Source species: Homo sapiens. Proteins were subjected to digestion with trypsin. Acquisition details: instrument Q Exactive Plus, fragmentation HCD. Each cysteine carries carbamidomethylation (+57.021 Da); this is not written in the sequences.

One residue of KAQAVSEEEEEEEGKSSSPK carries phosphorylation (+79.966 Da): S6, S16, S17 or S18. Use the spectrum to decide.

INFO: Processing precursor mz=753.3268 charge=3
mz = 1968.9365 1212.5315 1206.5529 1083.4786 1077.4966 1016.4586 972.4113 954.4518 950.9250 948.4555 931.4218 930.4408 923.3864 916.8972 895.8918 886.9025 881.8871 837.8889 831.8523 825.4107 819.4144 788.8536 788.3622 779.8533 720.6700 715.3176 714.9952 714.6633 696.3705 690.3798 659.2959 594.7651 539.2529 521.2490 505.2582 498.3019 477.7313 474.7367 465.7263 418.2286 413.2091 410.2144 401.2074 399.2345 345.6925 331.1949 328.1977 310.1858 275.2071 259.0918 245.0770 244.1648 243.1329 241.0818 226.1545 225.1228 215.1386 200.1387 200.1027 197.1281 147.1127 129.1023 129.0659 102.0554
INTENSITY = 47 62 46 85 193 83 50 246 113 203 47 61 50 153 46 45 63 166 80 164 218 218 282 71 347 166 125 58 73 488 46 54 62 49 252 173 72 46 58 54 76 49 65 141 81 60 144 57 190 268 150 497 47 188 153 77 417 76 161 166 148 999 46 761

The observation of y5 at 505.2582, y7 at 690.3798 and y8 at 819.4144 is consistent with S6 and inconsistent with S16. The signal assigned to y5 at 505.2582, y7 at 690.3798 and y8 at 819.4144 is compatible with S6 and not with S17. There is a fit between y5 at 505.2582, y7 at 690.3798 and y8 at 819.4144 and S6, and none between y5 at 505.2582, y7 at 690.3798 and y8 at 819.4144 and S18. S6 is the modified position, so the peptide reads KAQAVS[Phospho]EEEEEEEGKSSSPK.

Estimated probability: 99%
Interpreted peaks: y1 147.1127, y2 244.1648, y3 331.1949, y4 418.2286, y5 505.2582, y7 690.3798, y7^2+ 345.6925, y8 819.4144, y8^2+ 410.2144, y9 948.4555, y9^2+ 474.7367, y10 1077.4966, y10^2+ 539.2529, y11 1206.5529, b2 200.1387, b3 328.1977, b4 399.2345, b5 498.3019, b8 923.3864, y1-18 129.1023, y2-18 226.1545, y4-17 401.2074, y9-18 930.4408, y9-17 931.4218, y9-18^2+ 465.7263, y11-18^2+ 594.7651, y12-18^2+ 659.2959, y15-98^2+ 831.8523, y17-98^2+ 916.8972, y19-98^2+ 1016.4586, b3-18 310.1858, b7-98 696.3705, b8-98 825.4107, b8-98^2+ 413.2091, b9-98 954.4518, b9-98^2+ 477.7313, b10-98 1083.4786, b11-98 1212.5315, precursor-98^3+ 720.6700, int. AQ 200.1027, int. EE-18 241.0818, int. EE 259.0918, imm E 102.0554